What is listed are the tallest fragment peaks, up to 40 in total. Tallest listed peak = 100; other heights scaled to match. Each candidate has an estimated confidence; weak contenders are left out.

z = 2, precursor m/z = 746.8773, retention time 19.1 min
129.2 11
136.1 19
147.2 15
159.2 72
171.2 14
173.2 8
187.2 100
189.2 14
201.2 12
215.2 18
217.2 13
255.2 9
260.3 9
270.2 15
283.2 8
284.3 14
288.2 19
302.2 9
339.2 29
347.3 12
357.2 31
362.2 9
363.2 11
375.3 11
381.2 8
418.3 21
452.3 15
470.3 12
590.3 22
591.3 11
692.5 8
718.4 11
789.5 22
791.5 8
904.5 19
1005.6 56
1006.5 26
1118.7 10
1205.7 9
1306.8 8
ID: SVTSITDAQGDASLK
Match probability: 99%
Chemical formula: C61H105N17O26 | Precursor error: -1.1 ppm | Cleavages seen: 11 of 14 | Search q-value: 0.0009 | Source protein: Apolipophorins (LOC408961, A0A7M7SQ18) | Location: 57-71 | Protein's organism: Apis mellifera | Measured neutral mass: 1491.740 Da | Peptide ends: one end was not made by the enzyme | Residues whose order the peaks leave open: S1-V2, G10-D11, S13-L14
Peaks accounted for:
129.2 11 y1-18
136.1 19 ?
147.2 15 y1
159.2 72 a2
171.2 14 ?
173.2 8 ?
187.2 100 b2
189.2 14 ?
201.2 12 ?
215.2 18 ?
217.2 13 ?
255.2 9 ?
260.3 9 y2 or a3
270.2 15 b3-18
283.2 8 ?
284.3 14 ?
288.2 19 b3
302.2 9 ?
339.2 29 ?
347.3 12 y3
357.2 31 b4-18
362.2 9 ?
363.2 11 ?
375.3 11 b4
381.2 8 ?
418.3 21 y4
452.3 15 ?
470.3 12 b5-18
590.3 22 y6
591.3 11 y6 M+1
692.5 8 ?
718.4 11 y7
789.5 22 y8
791.5 8 ?
904.5 19 y9
1005.6 56 y10
1006.5 26 y10 M+1
1118.7 10 y11
1205.7 9 y12
1306.8 8 y13

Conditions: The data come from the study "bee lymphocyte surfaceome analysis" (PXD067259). The sample derives from Apis mellifera. Hemolymph hemocytes pelleted, washed with EDTA-DPBS or EDTA-ABC, cell-surface shaving with trypsin 1 h at 37°C, supernatant further digested 16 h, Omix tip cleanup; nano LC (uPAC column) on Orbitrap Exploris 240, 60 min DDA shotgun. Conditions of this sample: material: hemocytes; extract: cell-surface tryptic shaving peptides. The peptides come from proteins digested with trypsin. Spectra were acquired by HCD fragmentation; the instrument was Orbitrap Exploris 240. Fragment m/z values are accurate only to about 0.5.